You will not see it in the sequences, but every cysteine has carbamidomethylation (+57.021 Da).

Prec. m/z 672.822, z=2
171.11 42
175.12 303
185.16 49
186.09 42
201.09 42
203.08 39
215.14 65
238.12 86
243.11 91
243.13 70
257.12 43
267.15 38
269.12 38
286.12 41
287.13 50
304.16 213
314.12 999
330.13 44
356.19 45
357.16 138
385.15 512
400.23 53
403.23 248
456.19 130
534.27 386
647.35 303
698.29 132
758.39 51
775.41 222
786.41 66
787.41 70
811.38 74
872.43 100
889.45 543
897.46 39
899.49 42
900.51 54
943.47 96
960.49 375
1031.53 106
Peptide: [Gln->pyro-Glu]-QAMAANQLMVER
Assignment confidence: 99%
Organism: Ruegeria pomeroyi; Order taken from the database: Q1-M3
Ions assigned: 175.12 y1; 304.16 y2; 403.23 y3; 534.27 y4; 647.35 y5; 775.41 y6; 889.45 y7; 960.49 y8; 1031.53 y9; 314.12 b3; 385.15 b4; 456.19 b5; 698.29 b7; 811.38 b8; 287.13 y2-NH3; 758.39 y6-NH3; 872.43 y7-NH3; 943.47 y8-NH3; 286.12 a3; 357.16 a4; 186.09 internal-AN; 203.08 internal-AM; 243.11 internal-NQ; 257.12 internal-AAN; 356.19 internal-NQL

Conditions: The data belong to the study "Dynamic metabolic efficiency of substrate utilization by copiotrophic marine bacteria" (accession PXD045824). Species listed for the study: Alteromonas macleodii and Ruegeria pomeroyi DSS-3. Sample conditions: strain: DSS-3; material: cells; medium: acetate. Proteins were subjected to digestion with trypsin. Mass spectrometer: Orbitrap Fusion.